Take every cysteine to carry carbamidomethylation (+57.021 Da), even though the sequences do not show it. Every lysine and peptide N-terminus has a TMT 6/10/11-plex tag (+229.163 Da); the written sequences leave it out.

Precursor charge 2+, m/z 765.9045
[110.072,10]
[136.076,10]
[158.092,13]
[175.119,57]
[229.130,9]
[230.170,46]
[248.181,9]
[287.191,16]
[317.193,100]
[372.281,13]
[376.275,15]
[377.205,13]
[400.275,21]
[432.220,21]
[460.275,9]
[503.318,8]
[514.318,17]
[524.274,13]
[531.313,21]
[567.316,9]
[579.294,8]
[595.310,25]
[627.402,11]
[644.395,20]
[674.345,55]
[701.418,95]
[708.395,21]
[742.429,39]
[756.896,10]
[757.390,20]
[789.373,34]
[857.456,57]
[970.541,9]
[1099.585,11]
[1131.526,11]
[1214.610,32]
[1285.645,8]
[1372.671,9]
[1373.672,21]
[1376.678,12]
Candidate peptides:
- GINLDN(+0.98)LEDAAR (0.99)
Molecular formula: C61[13C]4H108N17[15N]O24 | Theoretical neutral mass: 1529.7888 Da | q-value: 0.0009 | Source protein: Bacteriocin (DQK91_03030, A0A6P1ZMJ8) | Residues: 99-110 | Order not fixed by the main ion series: none
Interpreted peaks: [(158.092, "y(1)-17"), (175.119, "y(1)"), (229.130, "y(2)-17"), (230.170, "tag ion"), (287.191, "b(1)"), (317.193, "y(3)"), (372.281, "a(2)"), (400.275, "b(2)"), (432.220, "y(4)"), (514.318, "b(3)"), (627.402, "b(4)"), (674.345, "y(6)"), (742.429, "b(5)"), (756.896, "parent-18^2"), (757.390, "parent-17^2"), (789.373, "y(7)"), (857.456, "b(6)"), (970.541, "b(7)"), (1099.585, "b(8)"), (1131.526, "y(10)"), (1214.610, "b(9)"), (1285.645, "b(10)")]

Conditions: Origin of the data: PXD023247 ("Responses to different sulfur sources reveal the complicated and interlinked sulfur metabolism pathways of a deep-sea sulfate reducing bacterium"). The sample derives from Oceanidesulfovibrio marinus. The sample: run type: fraction series; strain: CS1; material: cells. Protein digestion was performed with trypsin. Which instrument and fragmentation? Q Exactive Plus and HCD.